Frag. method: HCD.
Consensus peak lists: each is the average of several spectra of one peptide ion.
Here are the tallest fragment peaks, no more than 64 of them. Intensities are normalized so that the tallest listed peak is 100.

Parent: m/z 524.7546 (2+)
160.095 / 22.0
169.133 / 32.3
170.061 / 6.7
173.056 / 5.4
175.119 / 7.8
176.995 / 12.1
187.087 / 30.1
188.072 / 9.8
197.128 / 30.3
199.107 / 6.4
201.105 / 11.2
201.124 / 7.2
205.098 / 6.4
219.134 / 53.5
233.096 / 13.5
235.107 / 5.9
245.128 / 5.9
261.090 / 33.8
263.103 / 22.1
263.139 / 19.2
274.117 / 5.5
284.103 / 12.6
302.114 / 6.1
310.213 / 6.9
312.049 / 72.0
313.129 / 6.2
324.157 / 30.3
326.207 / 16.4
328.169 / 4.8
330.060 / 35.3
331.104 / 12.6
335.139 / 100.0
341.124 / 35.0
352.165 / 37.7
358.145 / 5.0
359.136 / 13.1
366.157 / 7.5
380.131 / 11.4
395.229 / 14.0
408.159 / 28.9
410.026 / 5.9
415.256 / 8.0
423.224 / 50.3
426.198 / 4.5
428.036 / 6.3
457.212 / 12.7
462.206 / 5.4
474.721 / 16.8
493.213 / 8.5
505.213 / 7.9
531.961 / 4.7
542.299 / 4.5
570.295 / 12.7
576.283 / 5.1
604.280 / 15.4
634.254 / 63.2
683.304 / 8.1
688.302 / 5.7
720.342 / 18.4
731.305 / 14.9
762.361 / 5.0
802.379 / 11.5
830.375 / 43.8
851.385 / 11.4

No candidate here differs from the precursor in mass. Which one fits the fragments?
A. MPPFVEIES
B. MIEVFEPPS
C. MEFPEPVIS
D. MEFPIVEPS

C, sequence MEFPEPVIS. Matching the b and y ions to the spectrum gives 1 for A, 2 for B, 8 for C and 3 for D.

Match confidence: 99%
Fragment matches: 201.124 y2-H2O; 219.134 y2; 233.096 a2; 261.090 b2; 310.213 PVI internal; 324.157 PEP internal; 408.159 b3; 415.256 y4; 423.224 PEPV internal; 505.213 b4; 634.254 b5; 731.305 b6; 802.379 a7; 830.375 b7